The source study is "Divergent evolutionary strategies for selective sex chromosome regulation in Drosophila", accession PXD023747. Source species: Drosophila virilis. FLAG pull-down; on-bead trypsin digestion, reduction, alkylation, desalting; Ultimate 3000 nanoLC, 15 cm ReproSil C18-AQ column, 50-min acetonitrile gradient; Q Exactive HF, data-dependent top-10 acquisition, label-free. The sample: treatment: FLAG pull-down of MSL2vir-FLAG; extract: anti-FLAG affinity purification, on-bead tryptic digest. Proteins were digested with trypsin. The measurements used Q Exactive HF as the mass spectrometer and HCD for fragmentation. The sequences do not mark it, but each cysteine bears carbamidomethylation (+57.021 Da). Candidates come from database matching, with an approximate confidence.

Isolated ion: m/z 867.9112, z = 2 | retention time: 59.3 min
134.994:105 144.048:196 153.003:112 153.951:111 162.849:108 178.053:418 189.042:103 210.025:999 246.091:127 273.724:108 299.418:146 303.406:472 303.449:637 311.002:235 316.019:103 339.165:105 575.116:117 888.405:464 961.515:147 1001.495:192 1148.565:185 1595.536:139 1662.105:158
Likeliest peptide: MGGVNQFIWNNNANR
Certainty: high
Next best: none found
Precursor error: +1.3 ppm; Share of listed intensity explained: 18%; Cleavages seen: 4 of 14; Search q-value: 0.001; Organism: Drosophila virilis
Peak assignments: {"b3": 246.091, "y7": 888.405, "y8": 1001.495, "y9": 1148.565}